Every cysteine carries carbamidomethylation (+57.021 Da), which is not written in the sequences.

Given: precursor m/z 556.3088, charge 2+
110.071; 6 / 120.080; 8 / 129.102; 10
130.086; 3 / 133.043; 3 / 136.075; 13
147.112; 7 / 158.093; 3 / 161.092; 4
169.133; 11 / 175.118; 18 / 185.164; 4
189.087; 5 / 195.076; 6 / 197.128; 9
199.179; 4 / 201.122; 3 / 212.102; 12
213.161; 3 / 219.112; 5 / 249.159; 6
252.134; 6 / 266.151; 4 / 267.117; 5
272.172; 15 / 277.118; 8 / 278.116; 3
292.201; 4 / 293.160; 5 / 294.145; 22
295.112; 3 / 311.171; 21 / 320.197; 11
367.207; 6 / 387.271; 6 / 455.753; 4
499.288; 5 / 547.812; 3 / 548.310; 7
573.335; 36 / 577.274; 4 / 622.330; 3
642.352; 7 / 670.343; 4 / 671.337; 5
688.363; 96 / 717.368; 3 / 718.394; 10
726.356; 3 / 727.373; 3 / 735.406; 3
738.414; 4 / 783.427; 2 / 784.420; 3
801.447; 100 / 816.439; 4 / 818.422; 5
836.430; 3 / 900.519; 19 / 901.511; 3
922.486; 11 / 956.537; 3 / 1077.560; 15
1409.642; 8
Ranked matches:
#1 NPVLN(deam)GEVIR, probability 99%
Mods: deamidation on N5; Chemical formula: C48H82N14O16; Precursor error: -0.2 ppm; Cleavages seen: 7 of 9; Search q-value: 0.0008; Order not fixed by the main ion series: G6-E7, V8-I9
Identified fragments: y1-NH3 at 158.093 | PV-CO internal at 169.133 | y1 at 175.118 | VL-CO internal at 185.164 | b2-NH3 at 195.076 | PV internal at 197.128 | b2 at 212.102 | VL internal at 213.161 | b3-H2O at 293.160 | b3-NH3 at 294.145 | b3 at 311.171 | y3 at 387.271 | y9(2+) at 499.288 | y5 at 573.335 | y6-NH3 at 671.337 | y6 at 688.363 | y7-NH3 at 784.420 | y7 at 801.447 | y8 at 900.519

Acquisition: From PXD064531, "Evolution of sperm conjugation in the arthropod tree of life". The sample: organism: Cuerna striata; material: spermatostyles (pooled from several males); extract: SDS-PAGE gel slice, in-gel tryptic digest; fraction: gel slice 3. Proteins were subjected to digestion with trypsin. Instrument for these spectra: Orbitrap Fusion Lumos.